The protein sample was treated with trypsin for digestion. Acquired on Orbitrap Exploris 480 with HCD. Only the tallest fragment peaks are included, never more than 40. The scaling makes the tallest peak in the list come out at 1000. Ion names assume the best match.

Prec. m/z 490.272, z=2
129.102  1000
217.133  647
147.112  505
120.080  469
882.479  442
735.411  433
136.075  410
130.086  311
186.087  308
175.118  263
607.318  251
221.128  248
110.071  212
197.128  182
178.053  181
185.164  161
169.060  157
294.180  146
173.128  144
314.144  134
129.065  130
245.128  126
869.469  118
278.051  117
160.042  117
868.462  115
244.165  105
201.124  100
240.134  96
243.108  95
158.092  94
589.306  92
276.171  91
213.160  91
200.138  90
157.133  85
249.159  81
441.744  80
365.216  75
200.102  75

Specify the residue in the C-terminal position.
It is lysine (K).

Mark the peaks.
- 120.080: immonium F
- 129.102: y1-H2O
- 130.086: y1-NH3
- 147.112: y1
- 200.102: int. QA
- 217.133: a2
- 243.108: int. NQ
- 245.128: b2
- 276.171: y2-H2O
- 294.180: y2
- 314.144: int. NQA
- 365.216: y3
- 441.744: y7^2+
- 607.318: y5
- 735.411: y6
- 882.479: y7

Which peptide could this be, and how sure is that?
- PFKNQAFK: confident, 99%

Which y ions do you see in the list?
y1, y2, y3, y5, y6 and y7.